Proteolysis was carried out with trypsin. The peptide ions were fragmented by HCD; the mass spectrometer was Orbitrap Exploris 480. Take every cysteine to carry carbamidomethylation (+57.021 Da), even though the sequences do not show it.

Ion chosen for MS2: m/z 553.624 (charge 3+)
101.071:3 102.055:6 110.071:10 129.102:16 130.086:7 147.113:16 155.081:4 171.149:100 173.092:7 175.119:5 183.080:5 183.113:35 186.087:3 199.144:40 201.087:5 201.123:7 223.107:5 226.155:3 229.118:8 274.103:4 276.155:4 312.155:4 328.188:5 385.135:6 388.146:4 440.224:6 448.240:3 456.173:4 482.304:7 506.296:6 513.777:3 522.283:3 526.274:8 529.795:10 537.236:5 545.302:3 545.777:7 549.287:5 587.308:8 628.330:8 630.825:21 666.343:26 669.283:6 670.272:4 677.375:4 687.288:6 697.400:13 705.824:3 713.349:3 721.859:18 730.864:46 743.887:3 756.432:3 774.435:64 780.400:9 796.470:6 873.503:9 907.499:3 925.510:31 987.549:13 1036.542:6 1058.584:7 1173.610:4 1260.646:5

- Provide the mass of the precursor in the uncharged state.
  The expression (m/z − 1.00728) × 3 evaluates to 1657.850 Da.

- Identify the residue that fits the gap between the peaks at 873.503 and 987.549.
  Delta = 114.046; match: asparagine (N) (residue mass 114.043).

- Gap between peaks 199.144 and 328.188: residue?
  The step is 129.044; glutamate (E) has residue mass 129.043 and matches it.

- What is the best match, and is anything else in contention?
  VVEASDANVPKTTAEK
ID confidence: 99%
Could also be: none

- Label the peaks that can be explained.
  imm E at 102.055, y1-H2O at 129.102, y1-NH3 at 130.086, y1 at 147.113, internal TA-H2O at 155.081, a2 at 171.149, internal TA at 173.092, internal AN at 186.087, b2 at 199.144, internal EA at 201.087, internal VE-CO at 201.123, internal PK at 226.155, internal VE at 229.118, internal ASD at 274.103, y2 at 276.155, b3 at 328.188, internal SDAN at 388.146, y4 at 448.240, y10++ at 529.795, y5 at 549.287, y11++ at 587.308, internal PKTTAE at 628.330, y12++ at 630.825, y13++ at 666.343, y14-H2O++ at 721.859, y14++ at 730.864, y7 at 774.435, y15++ at 780.400, y8 at 873.503, y9 at 987.549, y10 at 1058.584, y11 at 1173.610, y12 at 1260.646